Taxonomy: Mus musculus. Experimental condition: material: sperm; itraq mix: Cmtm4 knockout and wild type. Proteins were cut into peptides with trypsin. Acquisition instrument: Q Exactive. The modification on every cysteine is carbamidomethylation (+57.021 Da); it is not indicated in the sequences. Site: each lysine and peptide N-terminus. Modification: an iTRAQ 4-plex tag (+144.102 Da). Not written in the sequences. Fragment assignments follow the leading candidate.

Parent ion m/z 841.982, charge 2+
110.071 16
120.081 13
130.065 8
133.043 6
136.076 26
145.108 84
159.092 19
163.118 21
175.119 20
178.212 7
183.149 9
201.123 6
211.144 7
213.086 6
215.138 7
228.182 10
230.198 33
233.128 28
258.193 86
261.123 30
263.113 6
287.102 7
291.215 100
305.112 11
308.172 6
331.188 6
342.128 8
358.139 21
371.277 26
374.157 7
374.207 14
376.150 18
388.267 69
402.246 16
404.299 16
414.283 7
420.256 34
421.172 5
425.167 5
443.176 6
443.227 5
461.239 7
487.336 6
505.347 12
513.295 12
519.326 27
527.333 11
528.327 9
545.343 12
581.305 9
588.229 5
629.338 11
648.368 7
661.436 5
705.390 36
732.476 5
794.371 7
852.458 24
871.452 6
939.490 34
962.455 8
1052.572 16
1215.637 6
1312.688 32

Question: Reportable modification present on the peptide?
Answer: No, there is none to report.

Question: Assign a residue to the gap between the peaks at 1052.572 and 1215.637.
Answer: For a gap of 163.065, the match is tyrosine (Y), with residue mass 163.063.

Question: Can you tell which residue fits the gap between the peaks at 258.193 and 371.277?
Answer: Observed difference: 113.084. Matching residue: leucine or isoleucine (L/I). Residue mass: 113.084.

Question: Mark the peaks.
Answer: 291.22 (y1), 258.19 (b1), 145.11 (whole tag), 705.39 (y5), 420.26 (y2), 939.49 (y7), 230.20 (a1), 1312.69 (y10), 261.12 (internal PY), 233.13 (internal PY-CO), 519.33 (y3), 371.28 (b2), 136.08 (imm(Y)), 852.46 (y6), 402.25 (y2-H2O), 1052.57 (y8), 374.21 (internal IPY), 120.08 (imm(F)), 183.15 (internal IP-CO), 648.37 (y4), 211.14 (internal IP), 461.24 (y7-H2O²⁺), 1215.64 (y9), 201.12 (internal LS), 421.17 (internal SFGE)

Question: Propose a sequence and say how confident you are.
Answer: IIPYLSFGEVEK (prob. 99%)

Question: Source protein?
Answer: E3 ubiquitin-protein ligase UBR4 (Ubr4, A2AN08), residues 4616 to 4627.

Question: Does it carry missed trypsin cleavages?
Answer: Missed sites: 0.